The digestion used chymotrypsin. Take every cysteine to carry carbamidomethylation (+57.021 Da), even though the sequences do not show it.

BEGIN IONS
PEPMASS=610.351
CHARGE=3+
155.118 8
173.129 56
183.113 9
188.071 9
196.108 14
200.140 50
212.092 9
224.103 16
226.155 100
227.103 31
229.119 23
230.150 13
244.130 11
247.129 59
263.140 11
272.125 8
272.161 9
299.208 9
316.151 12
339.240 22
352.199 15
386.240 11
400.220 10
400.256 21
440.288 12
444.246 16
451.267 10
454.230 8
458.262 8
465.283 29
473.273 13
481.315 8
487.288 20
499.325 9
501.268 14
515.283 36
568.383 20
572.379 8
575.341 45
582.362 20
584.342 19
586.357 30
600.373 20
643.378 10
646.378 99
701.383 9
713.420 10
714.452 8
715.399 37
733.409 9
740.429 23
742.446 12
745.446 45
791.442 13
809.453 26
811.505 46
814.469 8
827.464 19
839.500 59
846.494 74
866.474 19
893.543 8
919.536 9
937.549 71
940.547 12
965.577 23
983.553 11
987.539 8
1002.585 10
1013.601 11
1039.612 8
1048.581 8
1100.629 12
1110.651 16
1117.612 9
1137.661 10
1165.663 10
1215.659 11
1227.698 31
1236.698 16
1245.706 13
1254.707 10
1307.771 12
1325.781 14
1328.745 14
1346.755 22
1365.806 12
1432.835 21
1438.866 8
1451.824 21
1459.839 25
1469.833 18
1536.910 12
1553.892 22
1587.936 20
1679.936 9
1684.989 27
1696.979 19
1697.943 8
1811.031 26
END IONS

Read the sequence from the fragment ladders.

The precursor ion (m/z 610.351, charge 3+) has a neutral mass of 1828.031 Da.

y ions in order from the C-terminus, measured from water plus a proton (19.018):
y2 247.129: +228.111 = tentatively D + L/I, or E + V, or M + P, order unknown
y ion 575.341: +328.212 = a gap of unknown composition
y ion 646.378: +71.037 = A
y ion 745.446: +99.068 = V
y ion 846.494: +101.048 = T
y ion 1002.585: +156.091 = tentatively R, or G + V, order unknown
y ion 1117.612: +115.027 = D
y ion 1245.706: +128.094 = K
y ion 1346.755: +101.049 = T
y ion 1459.839: +113.084 = L/I
y ion 1587.936: +128.097 = K
y ion 1684.989: +97.053 = P
MH+ - last y ion: 144.05 = tentatively G + S, order unknown

b series, N-terminal residue first, counted from a proton (1.007):
b ion 584.342: +583.335 = a gap of unknown composition
b ion 827.464: +243.122 = tentatively D + K, or R + S, order unknown
b ion 983.553: +156.089 = tentatively R, or G + V, order unknown
b ion 1254.707: +271.154 = a gap of unknown composition
b ion 1469.833: +215.126 = tentatively K + S, order unknown
b ion 1697.943: +228.110 = tentatively D + L/I, or E + V, or M + P, order unknown
Between the last b ion and the whole peptide (MH+ - H2O): 113.08 = L/I

Joining the ladders at b 1469.833 and y 247.129: 113.08 = L/I
Joining the ladders at b 1697.943 and y 247.129: 115.03 = D

These steps get as far as [144.05]PKLTKD[156.089]TVA[215.126]LDL, leaving the gaps open. Read L as L or I.

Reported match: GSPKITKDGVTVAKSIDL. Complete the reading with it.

The gap of 144.05 is GS, calculated 144.053.
The gap of 156.089 is GV, calculated 156.090.
The gap of 215.126 is KS, calculated 215.127.
Peptide mass: 1828.031 Da (calculated).

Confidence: 0.99
Ion assignments: {"646.378": "y6", "846.494": "y8", "247.129": "y2", "575.341": "y5", "745.446": "y7", "1227.698": "y12-H2O", "465.283": "b5-H2O", "1684.989": "y16", "809.453": "b8-H2O", "1459.839": "y14", "229.119": "y2-H2O", "339.240": "PKI internal", "1346.755": "y13", "400.256": "TVAK internal", "1451.824": "b15-H2O", "568.383": "PKITK internal", "1587.936": "y15", "866.474": "b9-H2O", "584.342": "b6", "827.464": "b8", "1469.833": "b15", "444.246": "KSID internal", "224.103": "b3-H2O", "1236.698": "b13-H2O", "352.199": "b4-H2O", "1328.745": "y13-H2O", "1245.706": "y12", "440.288": "PKIT internal", "316.151": "SID internal", "983.553": "b10", "386.240": "VAKS internal", "1002.585": "y10", "1165.663": "b12-H2O", "1254.707": "b13", "400.220": "KDGV internal", "299.208": "VAK internal", "1679.936": "b17-H2O", "272.161": "TVA internal", "1117.612": "y11", "272.125": "DGV internal", "1697.943": "b17", "458.262": "ITKD internal"}